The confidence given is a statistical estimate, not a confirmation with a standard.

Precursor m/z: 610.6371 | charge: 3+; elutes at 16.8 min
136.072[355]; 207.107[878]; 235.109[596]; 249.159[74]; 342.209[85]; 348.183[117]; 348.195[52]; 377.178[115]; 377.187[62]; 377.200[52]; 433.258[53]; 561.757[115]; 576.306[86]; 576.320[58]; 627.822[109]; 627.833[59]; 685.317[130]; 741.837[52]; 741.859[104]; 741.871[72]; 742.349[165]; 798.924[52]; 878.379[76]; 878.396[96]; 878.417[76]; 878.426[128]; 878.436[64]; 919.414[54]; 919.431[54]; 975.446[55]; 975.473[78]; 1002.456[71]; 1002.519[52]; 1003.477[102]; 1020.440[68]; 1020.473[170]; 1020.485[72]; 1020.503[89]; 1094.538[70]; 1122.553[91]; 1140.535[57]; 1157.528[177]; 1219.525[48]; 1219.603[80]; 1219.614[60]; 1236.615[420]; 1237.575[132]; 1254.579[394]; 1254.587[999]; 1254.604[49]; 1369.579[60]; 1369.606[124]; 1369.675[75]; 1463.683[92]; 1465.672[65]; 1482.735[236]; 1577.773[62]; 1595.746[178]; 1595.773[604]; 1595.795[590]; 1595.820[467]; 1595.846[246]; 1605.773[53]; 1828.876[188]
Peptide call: AYLIDPHTQREEPFN
Assignment confidence: 99%
Modified residues: none; Formula: C82H120N22O26; Precursor mass error: +8.2 ppm; Bond coverage: 8 of 14
Labelled peaks: y3 377.178; y7 919.431; y8 1020.473; y9 1157.528; y10 1254.587; y11 1369.606; y11(2+) 685.317; y12 1482.735; y12(2+) 741.859; y13 1595.773; b2 235.109; b3 348.195; b5 576.306; y8-H2O 1002.456; y8-NH3 1003.477; y9-NH3 1140.535; y10-H2O 1236.615; y10-NH3 1237.575; y12-NH3 1465.672; y13-H2O 1577.773; a2 207.107; int. LID 342.209; y12(2+) 13C 742.349

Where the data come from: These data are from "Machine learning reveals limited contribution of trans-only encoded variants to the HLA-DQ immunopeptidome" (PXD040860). The biological material was derived from Homo sapiens. The workflow contained no protease digestion step. Instrument: TripleTOF 5600.